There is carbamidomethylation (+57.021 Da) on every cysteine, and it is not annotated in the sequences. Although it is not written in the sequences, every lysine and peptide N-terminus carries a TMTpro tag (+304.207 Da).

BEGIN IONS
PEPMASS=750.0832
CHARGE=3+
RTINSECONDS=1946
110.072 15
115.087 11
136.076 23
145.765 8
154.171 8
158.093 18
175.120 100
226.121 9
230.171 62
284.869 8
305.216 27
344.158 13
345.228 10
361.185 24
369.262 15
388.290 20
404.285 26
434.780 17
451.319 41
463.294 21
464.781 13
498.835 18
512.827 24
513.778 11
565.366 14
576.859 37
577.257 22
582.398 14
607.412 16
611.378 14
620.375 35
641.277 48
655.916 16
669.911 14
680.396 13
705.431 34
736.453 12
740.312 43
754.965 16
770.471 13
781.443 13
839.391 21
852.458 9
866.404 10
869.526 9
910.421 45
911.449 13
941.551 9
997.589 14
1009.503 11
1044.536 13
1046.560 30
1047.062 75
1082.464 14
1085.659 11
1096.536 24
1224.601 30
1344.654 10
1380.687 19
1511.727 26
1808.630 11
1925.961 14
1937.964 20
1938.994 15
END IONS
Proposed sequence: KMGVQSVAVYSEADR - 99%
Modified residues: only the fixed ones | Monoisotopic mass: 2247.2178 Da | Mass error: +4.4 ppm | Intensity explained: 49% | Bond coverage: 12 of 14 | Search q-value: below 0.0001 | Source protein: Methylcrotonoyl-CoA carboxylase subunit alpha, mitochondrial (Mccc1, Q99MR8) | Observed mass: 2247.228 Da
Ion assignments: 175.120 y1, 361.185 y3, 577.257 y5, 740.312 y6, 839.391 y7, 910.421 y8, 1009.503 y9, 1096.536 y10, 1224.601 y11, 1380.687 y13, 1511.727 y14, 369.262 b1++, 434.780 b2++, 463.294 b3++, 512.827 b4++, 576.859 b5++, 620.375 b6++, 669.911 b7++, 705.431 b8++, 754.965 b9++, 158.093 y1-NH3, 344.158 y3-NH3, 611.378 b6-H2O++, 136.076 Imm-Y, 305.216 whole tag

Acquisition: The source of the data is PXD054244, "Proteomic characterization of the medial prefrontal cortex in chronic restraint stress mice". Sampled organism(s): Mus musculus. Experimental condition: material: medial prefrontal cortex. The enzyme used for digestion was trypsin. Instrument for these spectra: Orbitrap Fusion Lumos.